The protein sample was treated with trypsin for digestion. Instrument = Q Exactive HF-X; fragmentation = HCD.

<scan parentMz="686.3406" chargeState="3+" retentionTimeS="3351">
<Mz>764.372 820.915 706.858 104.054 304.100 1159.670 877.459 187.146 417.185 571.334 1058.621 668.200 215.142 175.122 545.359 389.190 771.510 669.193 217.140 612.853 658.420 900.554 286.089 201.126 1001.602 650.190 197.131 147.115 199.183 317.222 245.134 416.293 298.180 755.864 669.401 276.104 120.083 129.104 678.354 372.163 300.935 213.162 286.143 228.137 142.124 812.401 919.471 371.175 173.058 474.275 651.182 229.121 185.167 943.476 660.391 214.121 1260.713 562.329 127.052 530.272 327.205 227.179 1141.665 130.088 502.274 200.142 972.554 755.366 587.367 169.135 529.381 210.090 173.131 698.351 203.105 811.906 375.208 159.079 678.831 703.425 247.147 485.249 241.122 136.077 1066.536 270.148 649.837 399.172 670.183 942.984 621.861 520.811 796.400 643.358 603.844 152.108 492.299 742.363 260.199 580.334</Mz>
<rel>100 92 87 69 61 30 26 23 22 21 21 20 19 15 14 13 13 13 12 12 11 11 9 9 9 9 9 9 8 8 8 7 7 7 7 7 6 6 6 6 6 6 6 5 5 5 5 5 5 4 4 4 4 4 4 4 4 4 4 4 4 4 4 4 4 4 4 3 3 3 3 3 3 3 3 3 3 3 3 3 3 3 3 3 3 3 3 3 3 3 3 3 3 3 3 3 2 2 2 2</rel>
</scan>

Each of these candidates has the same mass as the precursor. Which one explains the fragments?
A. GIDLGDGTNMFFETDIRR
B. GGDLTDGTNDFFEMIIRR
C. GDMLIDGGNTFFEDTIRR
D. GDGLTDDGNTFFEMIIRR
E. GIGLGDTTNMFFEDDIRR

C
For the b and y ions, the match counts are 3 for A, 1 for B, 13 for C, 3 for D and 2 for E.

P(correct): 99%
Fragment assignments: 764.372 y13++; 820.915 y14++; 706.858 y12++; 104.054 imm(M); 304.100 b3; 877.459 y15++; 187.146 int TI-CO; 417.185 b4; 215.142 int TI; 175.122 y1; 545.359 y4; 389.190 a4; 217.140 int ML-CO; 286.089 b3-H2O; 201.126 int ID-CO; 197.131 int TI-H2O; 199.183 int LI-CO; 245.134 int ML; 755.864 y13-NH3++; 276.104 a3; 120.083 imm(F); 678.354 y11++; 286.143 int IDG; 812.401 y14-NH3++; 919.471 y7-NH3; 173.058 b2; 229.121 int ID; 660.391 y5; 530.272 b5; 227.179 int LI; 502.274 a5; 755.366 y13-H2O++; 698.351 y12-NH3++; 811.906 y14-H2O++; 1066.536 y8-NH3; 649.837 y10++; 399.172 b4-H2O; 942.984 y16++; 643.358 y5-NH3